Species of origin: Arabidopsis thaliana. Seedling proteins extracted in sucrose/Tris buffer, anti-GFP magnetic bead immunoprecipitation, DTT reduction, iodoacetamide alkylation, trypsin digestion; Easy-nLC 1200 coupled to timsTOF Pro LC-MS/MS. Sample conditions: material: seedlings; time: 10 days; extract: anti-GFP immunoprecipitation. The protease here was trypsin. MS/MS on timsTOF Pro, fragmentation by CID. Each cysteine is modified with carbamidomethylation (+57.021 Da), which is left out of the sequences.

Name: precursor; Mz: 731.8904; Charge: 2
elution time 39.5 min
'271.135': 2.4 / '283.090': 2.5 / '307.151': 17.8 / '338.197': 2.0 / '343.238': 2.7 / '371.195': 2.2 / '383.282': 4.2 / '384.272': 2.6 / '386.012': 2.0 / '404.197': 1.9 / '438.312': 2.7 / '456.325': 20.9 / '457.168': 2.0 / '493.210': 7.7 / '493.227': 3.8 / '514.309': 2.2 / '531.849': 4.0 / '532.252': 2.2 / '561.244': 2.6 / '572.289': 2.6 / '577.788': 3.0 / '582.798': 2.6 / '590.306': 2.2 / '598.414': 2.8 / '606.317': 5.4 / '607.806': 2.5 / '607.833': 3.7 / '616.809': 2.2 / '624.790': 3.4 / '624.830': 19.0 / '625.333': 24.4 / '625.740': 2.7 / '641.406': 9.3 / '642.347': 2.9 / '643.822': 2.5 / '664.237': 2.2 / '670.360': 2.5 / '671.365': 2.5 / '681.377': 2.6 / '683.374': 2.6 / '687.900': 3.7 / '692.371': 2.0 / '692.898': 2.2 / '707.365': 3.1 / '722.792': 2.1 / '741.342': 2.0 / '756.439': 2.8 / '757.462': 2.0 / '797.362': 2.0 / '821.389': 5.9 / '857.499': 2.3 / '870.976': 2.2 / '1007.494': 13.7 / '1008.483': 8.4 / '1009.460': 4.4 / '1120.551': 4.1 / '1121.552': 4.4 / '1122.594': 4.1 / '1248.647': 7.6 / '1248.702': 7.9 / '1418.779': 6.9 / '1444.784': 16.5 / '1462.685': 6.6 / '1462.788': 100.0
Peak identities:
  307.15 y2
  493.21 y4
  821.39 y7
  1120.55 y9
  1248.65 y10
  624.83 y10++
  681.38 y11++
  343.24 b3
  456.33 b4
  756.44 b6
  857.50 b7
  514.31 b9++
  438.31 b4-H2O
  1462.79 precursor
  625.33 y10++ isotope
  1121.55 y9 isotope
Putative peptide: TIKLWNTLGECK (0.99)
Chemical formula: C65H107N17O19S | Calculated monoisotopic mass: 1461.7650 Da | Precursor mass error: +0.9 ppm | Explained intensity: 56% | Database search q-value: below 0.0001 | Measured neutral mass: 1461.766 Da